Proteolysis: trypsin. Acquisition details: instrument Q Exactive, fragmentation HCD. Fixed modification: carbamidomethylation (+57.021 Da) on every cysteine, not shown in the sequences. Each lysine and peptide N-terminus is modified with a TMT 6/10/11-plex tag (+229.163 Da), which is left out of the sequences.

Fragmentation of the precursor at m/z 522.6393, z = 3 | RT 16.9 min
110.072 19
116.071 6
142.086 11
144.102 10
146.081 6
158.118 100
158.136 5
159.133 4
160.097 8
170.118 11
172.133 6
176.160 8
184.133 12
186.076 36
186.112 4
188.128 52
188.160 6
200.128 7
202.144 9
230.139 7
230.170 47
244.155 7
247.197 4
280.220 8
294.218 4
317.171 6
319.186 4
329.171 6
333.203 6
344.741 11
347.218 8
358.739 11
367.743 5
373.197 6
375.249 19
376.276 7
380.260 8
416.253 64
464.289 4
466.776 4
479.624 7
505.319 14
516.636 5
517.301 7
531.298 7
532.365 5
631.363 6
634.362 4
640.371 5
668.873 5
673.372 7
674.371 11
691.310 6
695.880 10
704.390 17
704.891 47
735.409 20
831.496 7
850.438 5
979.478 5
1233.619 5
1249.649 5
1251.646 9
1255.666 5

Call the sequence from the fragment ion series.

The uncharged mass of the precursor at m/z 522.6393 (3+) is 1564.896 Da.

Starting from water plus a proton (19.018), the y series reads from the C-terminus:
y1 376.276: +357.258 = K(+229.16)
y2 505.319: +129.043 = E
y4 735.409: +230.090 = possibly E + T, or M + V (order not shown)
y5 850.438: +115.029 = D
y6 979.478: +129.040 = E
The last y ion falls 586.43 short of MH+, which corresponds to K(+229.16) with the terminal +229.16

The steps fix KED[gap 230.090]EK, where a mass stands for residues that they leave open.

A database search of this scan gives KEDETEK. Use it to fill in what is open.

230.090 Da is ET, whose residues add up to 230.090.
Whole peptide: calculated 1564.892 Da, measured 1564.896.

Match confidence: probable
Other possibilities: KEDTEEK (outside chance)
Fragment annotation for the leading candidate: 230.170 whole tag, 244.155 y2-H2O++, 294.218 b1++, 358.739 b2++, 376.276 y1+, 416.253 b3++, 505.319 y2+, 516.636 precursor-H2O+++, 531.298 b5++, 735.409 y4+, 831.496 b3+, 850.438 y5+, 979.478 y6+